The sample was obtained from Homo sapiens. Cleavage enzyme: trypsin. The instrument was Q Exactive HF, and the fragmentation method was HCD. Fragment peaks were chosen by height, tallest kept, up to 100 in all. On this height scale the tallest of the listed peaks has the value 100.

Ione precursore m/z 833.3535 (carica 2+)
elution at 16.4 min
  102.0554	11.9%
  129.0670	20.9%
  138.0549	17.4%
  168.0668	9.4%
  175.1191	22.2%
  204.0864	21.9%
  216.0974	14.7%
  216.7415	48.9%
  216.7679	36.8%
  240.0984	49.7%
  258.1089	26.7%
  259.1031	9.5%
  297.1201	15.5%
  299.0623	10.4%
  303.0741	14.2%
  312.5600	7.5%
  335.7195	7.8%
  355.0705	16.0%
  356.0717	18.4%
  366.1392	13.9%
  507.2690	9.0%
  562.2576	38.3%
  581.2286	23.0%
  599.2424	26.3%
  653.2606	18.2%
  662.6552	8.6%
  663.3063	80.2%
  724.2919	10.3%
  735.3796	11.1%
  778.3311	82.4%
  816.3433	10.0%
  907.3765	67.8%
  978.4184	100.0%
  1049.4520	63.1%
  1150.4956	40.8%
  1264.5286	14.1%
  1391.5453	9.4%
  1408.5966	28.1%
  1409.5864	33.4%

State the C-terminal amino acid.
Arginine [R].

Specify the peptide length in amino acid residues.
16 amino acid residues.

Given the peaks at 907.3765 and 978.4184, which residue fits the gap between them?
The observed gap, 71.0419, agrees with the residue mass of alanine (A), 71.0371.

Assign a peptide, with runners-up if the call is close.
  EQGSNTAAEN(deam)TGSNER - very strong, 99%

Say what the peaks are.
978.42 → y9
778.33 → y7
663.31 → y6
907.38 → y8
1049.45 → y10
240.10 → b2-H2O
1150.50 → y11
562.26 → y5
1408.60 → y14
258.11 → b2
599.24 → b6-H2O
175.12 → y1
297.12 → b3-H2O
216.10 → internal-NT
1264.53 → y12
102.06 → a1
259.10 → internal-GSN